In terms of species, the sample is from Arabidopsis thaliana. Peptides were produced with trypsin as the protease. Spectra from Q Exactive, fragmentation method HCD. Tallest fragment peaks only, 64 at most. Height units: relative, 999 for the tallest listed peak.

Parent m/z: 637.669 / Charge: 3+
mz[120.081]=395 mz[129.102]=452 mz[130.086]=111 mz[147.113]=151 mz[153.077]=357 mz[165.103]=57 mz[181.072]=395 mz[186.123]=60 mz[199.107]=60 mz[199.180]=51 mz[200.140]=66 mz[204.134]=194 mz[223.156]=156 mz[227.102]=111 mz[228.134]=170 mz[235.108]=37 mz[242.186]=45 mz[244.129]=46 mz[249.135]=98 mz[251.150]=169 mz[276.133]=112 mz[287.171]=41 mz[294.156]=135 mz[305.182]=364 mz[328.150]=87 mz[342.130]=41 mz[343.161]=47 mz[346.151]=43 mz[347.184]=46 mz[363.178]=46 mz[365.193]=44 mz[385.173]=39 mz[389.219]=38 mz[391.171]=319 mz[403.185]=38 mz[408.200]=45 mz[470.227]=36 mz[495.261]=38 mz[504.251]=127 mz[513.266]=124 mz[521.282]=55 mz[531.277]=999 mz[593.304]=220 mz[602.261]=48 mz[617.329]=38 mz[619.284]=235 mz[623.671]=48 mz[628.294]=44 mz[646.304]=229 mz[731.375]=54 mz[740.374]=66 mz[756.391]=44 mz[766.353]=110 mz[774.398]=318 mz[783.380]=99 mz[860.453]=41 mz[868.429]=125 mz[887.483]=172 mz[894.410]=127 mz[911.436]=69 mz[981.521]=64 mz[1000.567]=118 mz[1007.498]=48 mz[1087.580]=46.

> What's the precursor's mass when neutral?
Take the m/z, subtract 1.00728, multiply what remains by 3, and you get 1909.985 Da.

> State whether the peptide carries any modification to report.
Yes, the peptide is modified: carbamylation on the N-terminus.

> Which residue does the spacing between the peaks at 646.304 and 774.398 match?
A difference of 128.094 is observed; it matches lysine (K), residue mass 128.095.

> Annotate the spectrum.
147.11: y1 +K, 204.13: y2 +G, 305.18: y3 +T, 531.28: y5 +PE, 646.30: y6 +D, 774.40: y7 +K, 887.48: y8 +I, 1000.57: y9 +L, 181.07: b1 +[Carbamyl]-H, 294.16: b2 +L, 408.20: b3 +N, 521.28: b4 +L, 783.38: b6 +DF, 911.44: b7 +Q, 129.10: y1-H2O, 130.09: y1-NH3, 186.12: y2-H2O, 287.17: y3-H2O, 513.27: y5-H2O, 628.29: y6-H2O, 756.39: y7-H2O, 391.17: b3-NH3, 504.25: b4-NH3, 619.28: b5-NH3, 766.35: b6-NH3, 894.41: b7-NH3, 1007.50: b8-NH3, 153.08: a1, 199.11: internal-PE-CO, 200.14: internal-LN-CO, 227.10: internal-PE, 228.13: internal-LN, 242.19: internal-IK, 244.13: internal-KD, 276.13: internal-FQ, 328.15: internal-PET, 342.13: internal-DPE, 343.16: internal-NLD, 385.17: internal-PETG, 389.22: internal-FQL, 470.23: internal-KDPE, 120.08: imm F

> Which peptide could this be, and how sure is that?
[Carbamyl]-HLNLDFQLIKDPETGK
Assignment confidence: 90%

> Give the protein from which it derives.
Large ribosomal subunit protein uL6z/uL6y (RPL9B, P49209), residues 40 to 55 (shared; other genes: 4).